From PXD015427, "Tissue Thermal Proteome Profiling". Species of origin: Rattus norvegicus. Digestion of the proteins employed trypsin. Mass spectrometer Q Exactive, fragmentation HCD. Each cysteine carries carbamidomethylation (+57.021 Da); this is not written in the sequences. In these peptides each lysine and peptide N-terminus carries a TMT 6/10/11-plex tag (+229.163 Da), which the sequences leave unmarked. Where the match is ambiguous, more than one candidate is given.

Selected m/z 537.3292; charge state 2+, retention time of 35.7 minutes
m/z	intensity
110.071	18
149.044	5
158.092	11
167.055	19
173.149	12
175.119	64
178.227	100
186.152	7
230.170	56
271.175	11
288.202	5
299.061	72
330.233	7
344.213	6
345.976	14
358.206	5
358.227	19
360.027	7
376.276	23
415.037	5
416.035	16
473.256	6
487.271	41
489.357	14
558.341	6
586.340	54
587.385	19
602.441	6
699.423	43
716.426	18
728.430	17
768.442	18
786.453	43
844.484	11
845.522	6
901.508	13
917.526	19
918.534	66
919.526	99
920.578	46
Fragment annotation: 175.119 [y1 +R]; 288.202 [y2 +L]; 587.385 [y5 +VLS]; 716.426 [y6 +E]; 358.227 [b1 +Q]; 487.271 [b2 +E]; 586.340 [b3 +V]; 699.423 [b4 +L]; 786.453 [b5 +S]; 158.092 [y1-NH3]; 271.175 [y2-NH3]; 358.206 [y3-NH3]; 768.442 [b5-H2O]; 330.233 [a1]; 558.341 [a3]; 230.170 [intact tag]
First choice: QEVLSLR
Match probability: 0.99
Formula: C44[13C]4H85N12[15N]O14
Precursor mass error: -0.5 ppm
Share of listed intensity explained: 41%
Bond coverage: 6 of 6
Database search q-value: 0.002
Observed mass: 1072.644 Da